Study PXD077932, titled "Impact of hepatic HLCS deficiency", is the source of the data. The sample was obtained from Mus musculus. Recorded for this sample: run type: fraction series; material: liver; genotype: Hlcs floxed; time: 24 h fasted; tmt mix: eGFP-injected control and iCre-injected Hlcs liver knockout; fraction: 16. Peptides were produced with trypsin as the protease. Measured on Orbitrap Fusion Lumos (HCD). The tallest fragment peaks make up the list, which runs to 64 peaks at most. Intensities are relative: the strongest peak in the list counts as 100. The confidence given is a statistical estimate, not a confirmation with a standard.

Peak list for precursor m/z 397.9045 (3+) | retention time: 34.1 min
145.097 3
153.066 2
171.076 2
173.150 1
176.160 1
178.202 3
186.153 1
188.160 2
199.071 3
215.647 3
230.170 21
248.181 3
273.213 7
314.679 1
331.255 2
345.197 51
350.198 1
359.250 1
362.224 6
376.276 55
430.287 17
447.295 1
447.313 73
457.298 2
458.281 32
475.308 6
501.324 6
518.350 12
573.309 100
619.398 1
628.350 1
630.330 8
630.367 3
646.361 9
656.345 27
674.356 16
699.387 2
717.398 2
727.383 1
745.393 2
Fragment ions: 376.276 is y1+; 447.313 is y2+; 518.350 is y3+; 619.398 is y4+; 345.197 is b1+; 458.281 is b2+; 573.309 is b3+; 674.356 is b4+; 745.393 is b5+; 359.250 is y1-NH3+; 215.647 is y2-NH3++; 501.324 is y3-NH3+; 717.398 is y5-NH3+; 656.345 is b4-H2O+; 727.383 is b5-H2O+; 430.287 is a2+; 646.361 is a4+; 230.170 is tag ion
First choice: (+229.16)-DIDTAAK(+229.16)
Probability: 99%
Next best: none
PTMs: a TMT 6/10/11-plex tag on the N-terminus and a TMT 6/10/11-plex tag on K7
Calculated monoisotopic mass: 1190.6912 Da
Intensity explained: 88%
Bond coverage: 6 of 6